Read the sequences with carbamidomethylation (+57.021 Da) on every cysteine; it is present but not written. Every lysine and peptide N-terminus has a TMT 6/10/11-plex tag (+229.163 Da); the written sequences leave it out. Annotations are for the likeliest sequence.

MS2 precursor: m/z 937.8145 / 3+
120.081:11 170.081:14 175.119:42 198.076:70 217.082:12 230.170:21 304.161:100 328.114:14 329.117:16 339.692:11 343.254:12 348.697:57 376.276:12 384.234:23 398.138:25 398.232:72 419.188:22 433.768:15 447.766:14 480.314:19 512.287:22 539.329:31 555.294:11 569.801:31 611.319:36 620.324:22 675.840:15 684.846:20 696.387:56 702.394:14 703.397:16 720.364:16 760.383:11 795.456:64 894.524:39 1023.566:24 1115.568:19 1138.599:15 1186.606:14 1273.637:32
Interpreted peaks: 175.119 y1 | 217.082 int SE | 230.170 whole tag | 304.161 y2 | 339.692 b4-H2O^2 | 343.254 b1 | 348.697 b4^2 | 398.232 b5^2 | 419.188 y3 | 447.766 b6^2 | 480.314 b2 | 512.287 b7^2 | 569.801 b8^2 | 611.319 b9-H2O^2 | 620.324 b9^2 | 675.840 b10-H2O^2 | 684.846 b10^2 | 696.387 b4 | 720.364 b11^2 | 760.383 y6 | 795.456 b5 | 894.524 b6 | 1023.566 b7 | 1115.568 y9 | 1138.599 b8 | 1186.606 y10 | 1273.637 y11
Ranked matches:
- IHSEVVEDTEAVSAVQQLLDDER (prob. 0.99)
PTMs: only the fixed ones
Molecular formula: C116[13C]4H196N31[15N]O45
Mass error: +2.8 ppm
Backbone bonds with an ion: 17 of 22
Protein: Serine dehydratase-like (SDSL, Q96GA7)
Protein positions: 247-269
Neutral mass: 2810.422 Da
Stretches of unproven order: S3-E4, V15-Q17, L18-D20

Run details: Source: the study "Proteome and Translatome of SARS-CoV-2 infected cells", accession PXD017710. Origin (species): Homo sapiens. Recorded for this sample: run type: fraction series; material: cells; fraction: 1. Enzyme: trypsin. MS2 spectra: HCD, acquired on Q Exactive HF.